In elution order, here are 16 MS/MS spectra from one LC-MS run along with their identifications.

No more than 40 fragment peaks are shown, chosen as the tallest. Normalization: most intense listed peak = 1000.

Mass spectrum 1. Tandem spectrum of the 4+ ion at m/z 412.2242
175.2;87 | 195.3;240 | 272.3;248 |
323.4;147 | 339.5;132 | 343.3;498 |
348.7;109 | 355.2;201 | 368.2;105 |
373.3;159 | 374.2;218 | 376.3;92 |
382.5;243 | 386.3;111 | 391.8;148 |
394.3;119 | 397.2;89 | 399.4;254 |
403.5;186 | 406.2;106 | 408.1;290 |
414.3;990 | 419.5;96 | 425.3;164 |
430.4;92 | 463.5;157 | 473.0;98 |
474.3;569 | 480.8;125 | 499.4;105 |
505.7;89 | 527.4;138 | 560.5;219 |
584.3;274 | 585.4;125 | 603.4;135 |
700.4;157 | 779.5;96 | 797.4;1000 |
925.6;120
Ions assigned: y1 (175.2) | y2 (272.3) | b3 (343.3) | y9³⁺ or y3-H2O (355.2) | y3 (373.3) | y10³⁺ (374.2) | y7²⁺ (399.4) | parent-H2O⁴⁺ (408.1) | b4 (414.3) | b8²⁺ (425.3) | y8²⁺ (463.5) | y4 (474.3) | a5 (499.4) | b5 (527.4) | y10²⁺ (560.5) | b6 (584.3) | y5 (603.4) | y6 (700.4) | y7-H2O (779.5) | y7 (797.4) | y8 (925.6)
Best hit: RADALGHKPPETTPR
Match probability: 99%
Matched intensity: 71%
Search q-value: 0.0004

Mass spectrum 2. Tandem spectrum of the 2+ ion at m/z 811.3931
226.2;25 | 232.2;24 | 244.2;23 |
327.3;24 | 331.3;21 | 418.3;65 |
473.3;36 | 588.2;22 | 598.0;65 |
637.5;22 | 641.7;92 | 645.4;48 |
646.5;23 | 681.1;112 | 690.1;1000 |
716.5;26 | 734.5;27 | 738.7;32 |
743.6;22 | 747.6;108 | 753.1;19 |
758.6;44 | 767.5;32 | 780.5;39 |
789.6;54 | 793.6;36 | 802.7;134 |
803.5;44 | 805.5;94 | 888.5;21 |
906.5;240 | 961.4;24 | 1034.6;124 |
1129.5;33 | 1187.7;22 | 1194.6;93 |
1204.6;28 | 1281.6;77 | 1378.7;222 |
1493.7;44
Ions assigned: b2-H2O (226.2) | y2 (232.2) | b2 (244.2) | y3 (331.3) | y4 (418.3) | b5 (588.2) | y10²⁺ (598.0) | y11²⁺ (641.7) | y6 (645.4) | y6 13C (646.5) | y12-H2O²⁺ (681.1) | y12²⁺ (690.1) | b6 (716.5) | y13²⁺ (747.6) | parent-H2O²⁺ (802.7) | y7 (805.5) | y8-H2O (888.5) | y8 (906.5) | y9 (1034.6) | b10-NH3 (1187.7) | y10 (1194.6) | b10 (1204.6) | y11 (1281.6) | y12 (1378.7) | y13 (1493.7)
Best hit: KDPSC[+57.0215]KTC[+57.0215]NISVGR
Match probability: 99%
Matched intensity: 85%
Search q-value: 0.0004

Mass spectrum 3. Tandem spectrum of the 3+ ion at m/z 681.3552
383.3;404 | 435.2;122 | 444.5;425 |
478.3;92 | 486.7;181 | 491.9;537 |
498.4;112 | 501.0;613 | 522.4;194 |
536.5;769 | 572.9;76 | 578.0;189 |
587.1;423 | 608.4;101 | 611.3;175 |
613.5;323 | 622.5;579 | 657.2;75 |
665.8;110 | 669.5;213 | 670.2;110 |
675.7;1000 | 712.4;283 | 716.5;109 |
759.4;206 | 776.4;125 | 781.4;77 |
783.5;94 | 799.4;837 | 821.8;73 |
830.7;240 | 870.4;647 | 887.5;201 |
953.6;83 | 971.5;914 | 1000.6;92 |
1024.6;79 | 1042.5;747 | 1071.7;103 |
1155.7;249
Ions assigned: y3 (383.3) | b8²⁺ or b13³⁺ (444.5) | b4 (478.3) | y9²⁺ (486.7) | b9-H2O²⁺ (491.9) | y4 (498.4) | b9²⁺ (501.0) | b10²⁺ (536.5) | b11-H2O²⁺ (578.0) | b11²⁺ (587.1) | y5 (611.3) | b12-H2O²⁺ (613.5) | b12²⁺ (622.5) | b13²⁺ (665.8) | parent-H2O³⁺ (675.7) | y6 (712.4) | b14²⁺ (716.5) | b7 (759.4) | y7-H2O (781.4) | y7 (799.4) | b16²⁺ (830.7) | y8 (870.4) | b8 (887.5) | y9 (971.5) | b9 (1000.6) | y10-H2O (1024.6) | y10 (1042.5) | b10 (1071.7) | y11 (1155.7)
Best hit: SSFRHGSKLATASTIDHAR
Match probability: 99%
Matched intensity: 89%
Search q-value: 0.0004

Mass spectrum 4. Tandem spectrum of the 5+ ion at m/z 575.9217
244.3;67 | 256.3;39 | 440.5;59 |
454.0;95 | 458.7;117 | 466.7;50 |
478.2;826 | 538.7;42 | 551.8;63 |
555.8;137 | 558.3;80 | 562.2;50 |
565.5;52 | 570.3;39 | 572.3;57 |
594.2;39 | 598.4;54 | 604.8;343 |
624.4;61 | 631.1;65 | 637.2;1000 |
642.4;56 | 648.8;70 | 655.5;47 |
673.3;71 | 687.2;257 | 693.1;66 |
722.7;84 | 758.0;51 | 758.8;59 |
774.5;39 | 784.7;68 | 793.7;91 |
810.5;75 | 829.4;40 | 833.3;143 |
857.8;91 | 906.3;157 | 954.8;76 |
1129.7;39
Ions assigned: y2 (244.3) | y19³⁺ (604.8) | y20³⁺ or b15-H2O²⁺ (637.2) | y14²⁺ (722.7) | y15²⁺ (758.0) | y16²⁺ (793.7) | y18²⁺ (857.8) | y19²⁺ (906.3) | y20²⁺ (954.8)
Best hit: SAPASTTPSPAPPGAAAAPASRPKPKPAVPK
Match probability: 90%
Matched intensity: 40%
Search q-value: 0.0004

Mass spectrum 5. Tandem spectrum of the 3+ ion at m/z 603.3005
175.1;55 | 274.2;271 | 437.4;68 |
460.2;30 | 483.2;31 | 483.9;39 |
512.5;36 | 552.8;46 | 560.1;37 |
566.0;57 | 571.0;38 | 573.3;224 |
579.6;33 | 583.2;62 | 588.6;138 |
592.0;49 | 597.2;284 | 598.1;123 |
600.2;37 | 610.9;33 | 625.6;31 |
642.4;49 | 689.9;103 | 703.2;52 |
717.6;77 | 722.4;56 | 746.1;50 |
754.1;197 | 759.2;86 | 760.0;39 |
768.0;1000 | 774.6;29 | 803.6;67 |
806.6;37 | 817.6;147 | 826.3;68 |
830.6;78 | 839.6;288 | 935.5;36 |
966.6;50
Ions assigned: y1 (175.1) | y2 or b2 (274.2) | y7²⁺ (437.4) | y4 (460.2) | y5 (588.6) | b9²⁺ (610.9) | y11²⁺ (689.9) | y6 (717.6) | y12-H2O²⁺ or b12-H2O²⁺ (759.2) | y12²⁺ or b12²⁺ (768.0) | b6 (806.6) | b13²⁺ (817.6) | b7 (935.5)
Best hit: IC[+57.0215]RQFTEREQGEVR
Match probability: 99%
Matched intensity: 49%
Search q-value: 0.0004

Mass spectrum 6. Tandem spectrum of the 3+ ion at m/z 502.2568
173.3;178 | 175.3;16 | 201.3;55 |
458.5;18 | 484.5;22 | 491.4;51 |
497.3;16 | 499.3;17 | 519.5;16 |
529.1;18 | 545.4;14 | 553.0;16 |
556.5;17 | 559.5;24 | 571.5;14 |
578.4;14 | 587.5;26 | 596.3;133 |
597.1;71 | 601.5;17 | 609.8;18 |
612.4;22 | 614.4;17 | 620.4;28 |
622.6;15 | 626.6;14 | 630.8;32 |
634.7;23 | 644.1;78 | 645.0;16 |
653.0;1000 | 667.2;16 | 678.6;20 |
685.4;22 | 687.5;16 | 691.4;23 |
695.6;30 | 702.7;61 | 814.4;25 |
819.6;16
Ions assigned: a2 (173.3) | b2 (201.3) | y5 (491.4) | y11-H2O²⁺ (587.5) | y11²⁺ (596.3) | y6 (620.4) | y12²⁺ (653.0) | y7 (691.4) | y13²⁺ (702.7) | b7 (814.4)
Best hit: TVLSREQAEGMGAR
Match probability: 99%
Matched intensity: 70%
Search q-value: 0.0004

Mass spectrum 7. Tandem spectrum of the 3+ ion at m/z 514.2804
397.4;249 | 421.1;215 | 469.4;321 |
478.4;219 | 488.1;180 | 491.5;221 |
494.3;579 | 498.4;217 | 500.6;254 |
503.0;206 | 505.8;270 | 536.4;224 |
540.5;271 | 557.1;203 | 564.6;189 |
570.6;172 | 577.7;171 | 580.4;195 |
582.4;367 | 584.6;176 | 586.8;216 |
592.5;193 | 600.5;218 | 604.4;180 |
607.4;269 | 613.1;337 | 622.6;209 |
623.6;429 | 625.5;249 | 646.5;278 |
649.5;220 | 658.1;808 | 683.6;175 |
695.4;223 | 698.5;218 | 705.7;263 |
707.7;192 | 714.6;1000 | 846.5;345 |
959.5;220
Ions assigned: y4 (469.4) | b4 (498.4) | y5 (582.4) | y10²⁺ (600.5) | y11²⁺ (658.1) | y6 (695.4) | y12²⁺ (714.6) | b7 (846.5) | b8 (959.5)
Best hit: ILDRC[+57.0215]STILHQGK
Match probability: 99%
Matched intensity: 33%
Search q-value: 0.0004

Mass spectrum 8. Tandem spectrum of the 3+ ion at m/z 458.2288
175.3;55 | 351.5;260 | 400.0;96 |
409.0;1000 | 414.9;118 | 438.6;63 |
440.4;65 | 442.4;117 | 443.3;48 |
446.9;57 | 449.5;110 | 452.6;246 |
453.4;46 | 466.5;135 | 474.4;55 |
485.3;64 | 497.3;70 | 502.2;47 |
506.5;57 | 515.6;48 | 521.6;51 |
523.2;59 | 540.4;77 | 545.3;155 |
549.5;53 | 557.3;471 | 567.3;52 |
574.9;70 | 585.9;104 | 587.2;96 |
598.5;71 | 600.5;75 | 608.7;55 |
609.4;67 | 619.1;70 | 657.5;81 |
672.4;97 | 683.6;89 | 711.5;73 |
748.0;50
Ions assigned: y1 (175.3) | y5²⁺ (351.5) | y6-H2O²⁺ (400.0) | y6²⁺ (409.0) | b7²⁺ (414.9) | b4 (442.4) | b4 13C (443.3) | parent-H2O³⁺ (452.6) | y7²⁺ (466.5) | y4 (545.3) | b5 (557.3) | b6 (672.4)
Best hit: RGLDDDRPSWR
Match probability: 99%
Matched intensity: 60%
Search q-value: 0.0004

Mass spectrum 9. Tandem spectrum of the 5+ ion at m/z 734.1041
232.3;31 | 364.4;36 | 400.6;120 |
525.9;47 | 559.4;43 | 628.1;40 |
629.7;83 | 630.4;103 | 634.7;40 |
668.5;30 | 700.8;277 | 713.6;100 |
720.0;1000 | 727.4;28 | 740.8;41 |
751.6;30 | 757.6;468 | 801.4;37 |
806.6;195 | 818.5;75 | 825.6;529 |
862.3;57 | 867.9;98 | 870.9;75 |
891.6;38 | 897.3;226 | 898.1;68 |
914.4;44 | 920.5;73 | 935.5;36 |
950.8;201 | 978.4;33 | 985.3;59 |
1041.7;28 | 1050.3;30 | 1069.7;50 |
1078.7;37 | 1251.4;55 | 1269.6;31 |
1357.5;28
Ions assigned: y6²⁺ (400.6) | b5 (559.4) | y15³⁺ (629.7) | y18-H2O³⁺ (713.6) | b7-NH3 (801.4) | b7 (818.5) | y23³⁺ or y7-NH3 (897.3) | y7 (914.4) | y24³⁺ (950.8) | b8 (978.4) | y18²⁺ (1078.7) | b11 (1251.4)
Best hit: C[+57.0215]VNGQC[+57.0215]VC[+57.0215]SEGFLGPDC[+57.0215]GEVRC[+57.0215]PNDC[+57.0215]HNRGR
Match probability: 90%
Matched intensity: 23%
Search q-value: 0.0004

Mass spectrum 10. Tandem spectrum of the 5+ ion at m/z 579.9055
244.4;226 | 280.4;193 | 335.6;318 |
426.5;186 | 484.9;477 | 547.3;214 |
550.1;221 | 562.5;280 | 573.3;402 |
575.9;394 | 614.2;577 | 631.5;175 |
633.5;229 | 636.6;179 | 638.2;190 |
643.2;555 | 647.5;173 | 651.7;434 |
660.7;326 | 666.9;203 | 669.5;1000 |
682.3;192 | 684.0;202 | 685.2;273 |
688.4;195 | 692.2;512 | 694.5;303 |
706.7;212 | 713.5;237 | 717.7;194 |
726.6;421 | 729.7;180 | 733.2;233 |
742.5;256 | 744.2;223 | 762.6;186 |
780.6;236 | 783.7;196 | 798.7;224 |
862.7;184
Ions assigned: b10²⁺ (550.1) | b16³⁺ (575.9) | b17³⁺ or b11²⁺ (614.2) | b18³⁺ or b12²⁺ (643.2) | b19³⁺ (666.9) | y6 (669.5) | b13²⁺ or y13²⁺ (706.7) | y14²⁺ or b14²⁺ (742.5)
Best hit: AAHFTRDLADEGKAIQDSATQPTVKPK
Match probability: 99%
Matched intensity: 29%
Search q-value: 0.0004

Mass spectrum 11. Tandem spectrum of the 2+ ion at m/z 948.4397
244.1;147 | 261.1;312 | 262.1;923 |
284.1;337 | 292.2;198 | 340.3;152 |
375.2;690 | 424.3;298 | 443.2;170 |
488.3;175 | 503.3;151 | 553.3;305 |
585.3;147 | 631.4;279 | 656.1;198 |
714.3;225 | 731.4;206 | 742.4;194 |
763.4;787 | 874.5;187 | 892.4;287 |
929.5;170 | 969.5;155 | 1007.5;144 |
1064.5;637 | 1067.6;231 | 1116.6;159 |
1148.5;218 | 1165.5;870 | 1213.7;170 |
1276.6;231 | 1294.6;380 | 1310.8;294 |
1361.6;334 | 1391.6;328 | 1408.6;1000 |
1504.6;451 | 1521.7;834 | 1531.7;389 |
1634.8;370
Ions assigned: b2-H2O or y2-NH3 (244.1) | y2 (261.1) | b2 (262.1) | b3 (375.2) | y3 (424.3) | b4 (488.3) | y4 (553.3) | b5-NH3 (585.3) | b6-NH3 (714.3) | b6 (731.4) | y6 (763.4) | y7-H2O (874.5) | y7 (892.4) | y8 (1007.5) | y9 (1064.5) | y10-NH3 (1148.5) | y10 (1165.5) | y11-H2O (1276.6) | y11 (1294.6) | y12-NH3 (1391.6) | y12 (1408.6) | y13-NH3 (1504.6) | y13 (1521.7) | y14 (1634.8)
Best hit: TC[+57.0215]ILNETGDEPIEYKN
Match probability: 99%
Matched intensity: 74%
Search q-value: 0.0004

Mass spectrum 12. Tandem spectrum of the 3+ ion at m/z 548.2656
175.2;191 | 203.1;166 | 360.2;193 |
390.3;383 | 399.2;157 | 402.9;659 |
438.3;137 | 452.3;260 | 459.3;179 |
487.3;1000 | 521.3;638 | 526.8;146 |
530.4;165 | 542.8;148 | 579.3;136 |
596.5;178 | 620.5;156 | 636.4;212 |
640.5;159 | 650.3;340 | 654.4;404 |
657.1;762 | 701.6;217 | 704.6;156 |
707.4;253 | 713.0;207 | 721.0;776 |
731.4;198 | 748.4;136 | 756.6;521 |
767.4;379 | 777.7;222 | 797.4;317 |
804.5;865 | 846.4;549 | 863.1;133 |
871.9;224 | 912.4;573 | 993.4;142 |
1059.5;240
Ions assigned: y1 (175.2) | b4-NH3 or y6²⁺ (399.2) | a5 (459.3) | b5 (487.3) | y4 (521.3) | y8²⁺ (530.4) | b11-H2O²⁺ (596.5) | y5 (650.3) | b7 (731.4) | y6 (797.4) | b8 (846.4) | y7 (912.4) | b9 (993.4) | y8 (1059.5)
Best hit: RMAGAPFDFESMKR
Match probability: 99%
Matched intensity: 38%
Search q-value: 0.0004

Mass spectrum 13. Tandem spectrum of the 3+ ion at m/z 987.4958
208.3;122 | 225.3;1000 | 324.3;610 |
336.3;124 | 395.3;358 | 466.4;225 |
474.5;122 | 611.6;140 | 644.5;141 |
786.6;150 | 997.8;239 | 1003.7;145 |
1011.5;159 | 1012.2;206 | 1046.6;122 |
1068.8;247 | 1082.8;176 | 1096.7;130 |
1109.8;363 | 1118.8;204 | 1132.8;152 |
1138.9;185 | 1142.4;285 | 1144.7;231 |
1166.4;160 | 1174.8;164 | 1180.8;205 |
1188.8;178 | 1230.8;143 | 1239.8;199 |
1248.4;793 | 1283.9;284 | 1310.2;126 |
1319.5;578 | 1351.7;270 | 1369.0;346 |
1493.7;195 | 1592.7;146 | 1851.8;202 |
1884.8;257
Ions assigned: b2 (225.3) | b3 (324.3) | b4 (395.3) | b5 (466.4) | y4 (474.5) | y5 (611.6) | y8 (997.8) | y18²⁺ (1068.8) | b10 (1109.8) | y19²⁺ (1142.4) | y9 (1144.7) | b11-H2O (1188.8) | y21²⁺ (1248.4) | y22²⁺ (1283.9) | y23-H2O²⁺ (1310.2) | y23²⁺ (1319.5) | y24²⁺ (1369.0)
Best hit: SHVAAPDFQRPPQAAQDFEQEHLTIK
Match probability: 90%
Matched intensity: 61%
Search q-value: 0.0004

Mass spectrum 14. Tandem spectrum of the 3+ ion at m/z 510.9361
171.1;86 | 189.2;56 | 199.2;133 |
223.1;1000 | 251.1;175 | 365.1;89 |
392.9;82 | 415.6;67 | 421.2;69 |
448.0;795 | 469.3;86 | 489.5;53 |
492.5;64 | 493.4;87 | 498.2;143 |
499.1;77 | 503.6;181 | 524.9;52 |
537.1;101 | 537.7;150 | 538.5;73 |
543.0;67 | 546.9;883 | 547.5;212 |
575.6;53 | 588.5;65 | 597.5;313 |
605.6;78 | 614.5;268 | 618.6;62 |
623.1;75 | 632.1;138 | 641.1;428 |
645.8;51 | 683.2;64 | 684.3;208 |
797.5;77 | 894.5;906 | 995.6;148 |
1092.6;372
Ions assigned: a2 (223.1) | b2 (251.1) | y9³⁺ (365.1) | y10-H2O³⁺ or y10-NH3³⁺ (392.9) | b4-H2O (421.2) | y7²⁺ (448.0) | y3 (469.3) | y8-H2O²⁺ (489.5) | y8²⁺ (498.2) | y9-H2O²⁺ (537.7) | y9²⁺ (546.9) | y10-H2O²⁺ (588.5) | y10²⁺ or y4 (597.5) | b11²⁺ (605.6) | y11-H2O²⁺ (632.1) | y11²⁺ (641.1) | y5 (684.3) | y6 (797.5) | y7 (894.5) | y8 (995.6) | y9 (1092.6)
Best hit: SYSTPTPLSKFFR
Match probability: 99%
Matched intensity: 77%
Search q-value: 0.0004

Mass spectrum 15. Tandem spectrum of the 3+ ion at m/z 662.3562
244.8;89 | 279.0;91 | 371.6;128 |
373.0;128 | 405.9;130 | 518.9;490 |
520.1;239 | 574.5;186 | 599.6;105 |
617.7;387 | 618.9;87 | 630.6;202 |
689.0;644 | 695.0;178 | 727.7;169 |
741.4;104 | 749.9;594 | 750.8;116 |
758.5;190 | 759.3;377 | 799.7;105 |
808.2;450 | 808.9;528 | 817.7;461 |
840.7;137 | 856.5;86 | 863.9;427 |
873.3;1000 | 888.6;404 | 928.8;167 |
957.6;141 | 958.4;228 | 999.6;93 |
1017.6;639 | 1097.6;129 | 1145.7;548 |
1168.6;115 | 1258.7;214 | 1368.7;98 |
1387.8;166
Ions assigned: y5 (617.7) | y5 13C (618.9) | b7 (727.7) | y13²⁺ (758.5) | y14²⁺ (808.2) | y7 (817.7) | b8 (840.7) | y8 (888.6) | y17²⁺ (957.6) | y9 (1017.6) | b10 (1097.6) | y10 (1145.7) | b11 (1168.6) | y11 (1258.7) | b13 (1368.7) | y12 (1387.8)
Best hit: AGIEVQEIKEAEAVIETR
Match probability: 99%
Matched intensity: 40%
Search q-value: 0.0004

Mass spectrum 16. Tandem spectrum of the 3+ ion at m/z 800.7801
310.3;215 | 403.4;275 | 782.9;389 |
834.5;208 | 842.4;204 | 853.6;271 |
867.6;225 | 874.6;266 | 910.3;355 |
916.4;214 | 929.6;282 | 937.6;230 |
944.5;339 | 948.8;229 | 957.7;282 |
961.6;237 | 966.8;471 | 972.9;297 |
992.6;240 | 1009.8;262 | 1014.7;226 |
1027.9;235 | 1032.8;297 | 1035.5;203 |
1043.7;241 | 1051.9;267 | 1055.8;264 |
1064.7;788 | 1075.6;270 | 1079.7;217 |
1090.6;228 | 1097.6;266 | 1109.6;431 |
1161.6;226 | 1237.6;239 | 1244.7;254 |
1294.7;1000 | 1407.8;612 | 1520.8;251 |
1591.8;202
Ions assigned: y16²⁺ (853.6) | y17²⁺ (910.3) | y18-H2O²⁺ (957.7) | y18²⁺ (966.8) | y20-H2O²⁺ (1055.8) | y20²⁺ (1064.7) | y10 (1109.6) | y11 (1237.6) | y12 (1294.7) | y13 (1407.8) | y14 (1520.8) | y15 (1591.8)
Best hit: SGQPVLLNALIGKTNFREGSISV
Match probability: 90%
Matched intensity: 42%
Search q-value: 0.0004

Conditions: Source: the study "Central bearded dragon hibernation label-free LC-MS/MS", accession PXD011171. Derived from Pogona vitticeps. The proteins were cleaved with trypsin. Acquisition was done on Orbitrap Fusion Lumos. Fragment masses are of low resolution, good to about 0.5 m/z.